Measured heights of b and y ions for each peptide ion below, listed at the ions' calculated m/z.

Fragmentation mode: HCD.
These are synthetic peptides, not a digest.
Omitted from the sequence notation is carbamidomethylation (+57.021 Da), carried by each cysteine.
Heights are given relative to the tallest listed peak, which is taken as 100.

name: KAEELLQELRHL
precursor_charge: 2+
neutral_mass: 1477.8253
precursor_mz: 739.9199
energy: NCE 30
mass_to_charge: [132.102, 200.139, 269.161, 329.182, 425.262, 458.225, 511.311, 538.346, 571.309, 575.833, 605.843, 640.354, 667.389, 674.373, 675.872, 684.393, 795.447, 812.451, 908.531, 941.494, 1021.615, 1054.578, 1150.658, 1210.679, 1279.700, 1350.738]
I: [11, 15, 51, 21, 36, 18, 4, 51, 33, 5, 25, 29, 50, 55, 33, 28, 100, 12, 99, 14, 47, 10, 39, 24, 33, 32]
assignment: ["y1", "b2", "y2", "b3", "y3", "b4", "y8^2", "y4", "b5", "y9^2", "b10^2", "y10^2", "y5", "b11^2", "y11^2", "b6", "y6", "b7", "y7", "b8", "y8", "b9", "y9", "b10", "y10", "y11"]

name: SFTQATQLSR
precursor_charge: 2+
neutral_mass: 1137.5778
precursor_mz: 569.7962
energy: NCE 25
mass_to_charge: [175.119, 235.108, 262.151, 302.674, 336.155, 375.235, 402.222, 452.746, 464.214, 503.294, 526.280, 535.251, 604.341, 636.299, 675.378, 764.357, 803.437, 877.441, 904.485, 964.473, 1051.553]
I: [7, 50, 20, 1, 21, 16, 8, 79, 6, 19, 5, 12, 70, 3, 100, 1, 50, 3, 68, 1, 1]
assignment: ["y1", "b2", "y2", "y5^2", "b3", "y3", "y7^2", "y8^2", "b4", "y4", "y9^2", "b5", "y5", "b6", "y6", "b7", "y7", "b8", "y8", "b9", "y9"]

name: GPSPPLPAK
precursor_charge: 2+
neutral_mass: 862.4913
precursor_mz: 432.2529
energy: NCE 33
mass_to_charge: [147.113, 155.081, 218.150, 242.114, 263.173, 311.700, 315.203, 403.742, 428.287, 525.340, 549.303, 622.392, 709.424]
I: [26, 68, 7, 32, 5, 41, 97, 4, 12, 56, 6, 100, 52]
assignment: ["y1", "b2", "y2", "b3", "y5^2", "y6^2", "y3", "y8^2", "y4", "y5", "b6", "y6", "y7"]

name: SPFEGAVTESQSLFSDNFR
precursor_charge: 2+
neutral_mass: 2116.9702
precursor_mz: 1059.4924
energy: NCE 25
mass_to_charge: [175.119, 185.092, 322.187, 332.160, 436.230, 461.203, 518.225, 551.257, 589.262, 638.289, 688.330, 785.358, 789.378, 893.916, 898.442, 918.420, 967.450, 985.474, 1005.452, 1015.976, 1113.532, 1133.511, 1200.564, 1220.543, 1329.607, 1333.627, 1430.655, 1480.695, 1529.723, 1600.760, 1657.782, 1786.824]
I: [10, 4, 2, 12, 11, 29, 12, 12, 43, 40, 59, 41, 18, 7, 16, 22, 17, 39, 8, 11, 15, 11, 47, 8, 40, 8, 100, 8, 29, 11, 20, 4]
assignment: ["y1", "b2", "y2", "b3", "y3", "b4", "b5", "y4", "b6", "y5", "b7", "y6", "b8", "y16^2", "y7", "b9", "y17^2", "y8", "b10", "y18^2", "y9", "b11", "y10", "b12", "y11", "b13", "y12", "b14", "y13", "y14", "y15", "y16"]

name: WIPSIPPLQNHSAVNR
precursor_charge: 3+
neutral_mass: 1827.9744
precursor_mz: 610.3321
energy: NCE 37
mass_to_charge: [175.119, 289.162, 300.171, 388.230, 459.267, 463.234, 519.776, 546.299, 568.302, 616.828, 673.370, 683.358, 797.401, 925.460, 1038.544, 1135.597, 1232.649]
I: [5, 1, 3, 1, 3, 1, 3, 6, 27, 100, 1, 5, 8, 4, 4, 14, 14]
assignment: ["y1", "y2", "b2", "y3", "y4", "y8^2", "y9^2", "y5", "y10^2", "y11^2", "y12^2", "y6", "y7", "y8", "y9", "y10", "y11"]

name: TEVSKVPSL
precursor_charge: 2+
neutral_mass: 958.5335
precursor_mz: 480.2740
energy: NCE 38
mass_to_charge: [132.102, 219.134, 231.098, 316.187, 330.166, 415.255, 417.198, 545.293, 630.382, 644.361, 729.451]
I: [11, 18, 85, 100, 4, 19, 3, 2, 10, 7, 3]
assignment: ["y1", "y2", "b2", "y3", "b3", "y4", "b4", "b5", "y6", "b6", "y7"]

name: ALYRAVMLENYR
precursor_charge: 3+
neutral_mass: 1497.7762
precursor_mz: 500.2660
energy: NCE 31
mass_to_charge: [175.119, 185.128, 252.650, 337.703, 338.182, 347.680, 403.223, 452.225, 504.293, 575.330, 576.303, 581.268, 657.835, 674.398, 694.352, 714.377, 805.439, 825.392, 918.523, 924.461, 995.498, 1047.566]
I: [7, 7, 1, 3, 7, 2, 1, 24, 4, 10, 5, 52, 100, 38, 43, 16, 35, 19, 5, 1, 2, 1]
assignment: ["y1", "b2", "b4^2", "b6^2", "y2", "y5^2", "b7^2", "y3", "b4", "b5", "y9^2", "y4", "y10^2", "b6", "y5", "y11^2", "b7", "y6", "b8", "y7", "y8", "b9"]

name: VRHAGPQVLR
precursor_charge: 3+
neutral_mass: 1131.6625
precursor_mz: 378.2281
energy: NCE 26
mass_to_charge: [175.119, 197.121, 232.640, 256.177, 261.151, 288.203, 306.695, 309.677, 335.206, 370.724, 373.706, 387.271, 393.236, 423.241, 439.254, 464.273, 515.330, 517.304, 521.294, 612.383, 669.404, 740.441]
I: [40, 22, 18, 13, 37, 38, 73, 4, 11, 3, 35, 76, 68, 4, 3, 21, 62, 12, 100, 54, 28, 10]
assignment: ["y1", "b3^2", "b4^2", "b2", "b5^2", "y2", "y5^2", "b6^2", "y6^2", "y7^2", "b7^2", "y3", "b3", "b8^2", "y8^2", "b4", "y4", "y9^2", "b5", "y5", "y6", "y7"]